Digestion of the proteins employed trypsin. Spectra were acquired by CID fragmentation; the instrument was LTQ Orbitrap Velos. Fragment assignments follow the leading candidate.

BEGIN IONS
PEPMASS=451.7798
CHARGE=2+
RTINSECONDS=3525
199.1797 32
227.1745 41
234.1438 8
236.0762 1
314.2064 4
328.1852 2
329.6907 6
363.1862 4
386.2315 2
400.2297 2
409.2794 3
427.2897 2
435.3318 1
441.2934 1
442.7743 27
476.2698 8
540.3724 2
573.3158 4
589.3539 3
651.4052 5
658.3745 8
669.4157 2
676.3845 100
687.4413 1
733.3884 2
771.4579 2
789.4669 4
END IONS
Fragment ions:
234.1438 y2+
363.1862 y3+
476.2698 y4+
589.3539 y5+
676.3845 y6+
789.4669 y7+
227.1745 b2+
314.2064 b3+
427.2897 b4+
540.3724 b5+
669.4157 b6+
658.3745 y6-H2O+
329.6907 y6-H2O++
771.4579 y7-H2O+
386.2315 y7-H2O++
409.2794 b4-H2O+
651.4052 b6-H2O+
199.1797 a2+
442.7743 precursor-H2O++
Proposed sequence: ILSLIESK
Match confidence: 0.99
Modified residues: none
Chemical formula: C41H75N9O13
Error: -3.7 ppm
Intensity explained: 94%
Residues the ladder does not order: S7-K8